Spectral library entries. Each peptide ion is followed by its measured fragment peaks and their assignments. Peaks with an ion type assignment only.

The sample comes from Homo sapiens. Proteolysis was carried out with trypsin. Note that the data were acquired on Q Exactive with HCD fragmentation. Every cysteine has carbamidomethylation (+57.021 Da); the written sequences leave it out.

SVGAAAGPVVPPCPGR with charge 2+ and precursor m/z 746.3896
1. 159.113 8 a2
2. 187.108 6 b2
3. 200.103 6 int(GAA)
4. 244.128 9 b3
5. 271.140 4 int(GAAA)
6. 297.155 7 b4-H2O
7. 315.166 11 b4
8. 329.192 7 y3
9. 358.208 4 a5
10. 368.192 22 b5-H2O
11. 386.203 7 b5
12. 439.230 14 b6-H2O
13. 457.240 4 b6
14. 496.249 12 b7-H2O
15. 514.260 5 b7
16. 586.280 4 y5
17. 683.328 100 y6
18. 782.390 11 y7
19. 791.436 5 b10-H2O
20. 809.450 10 b10
21. 978.519 46 y9
22. 1035.540 47 y10
23. 1106.578 24 y11
24. 1177.612 11 y12
How sure: 0.99

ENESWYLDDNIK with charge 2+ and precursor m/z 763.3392
1. 102.054 14 a1
2. 129.101 14 y1-H2O
3. 136.074 60 Imm-Y
4. 147.111 19 y1
5. 159.090 24 Imm-W
6. 226.080 33 b2-H2O
7. 244.091 22 b2
8. 355.122 12 b3-H2O
9. 442.151 20 b4-H2O
10. 604.289 35 y5
11. 717.370 56 y6
12. 880.432 100 y7
13. 1066.513 41 y8
14. 1153.541 37 y9
15. 1282.577 16 y10
How sure: 0.99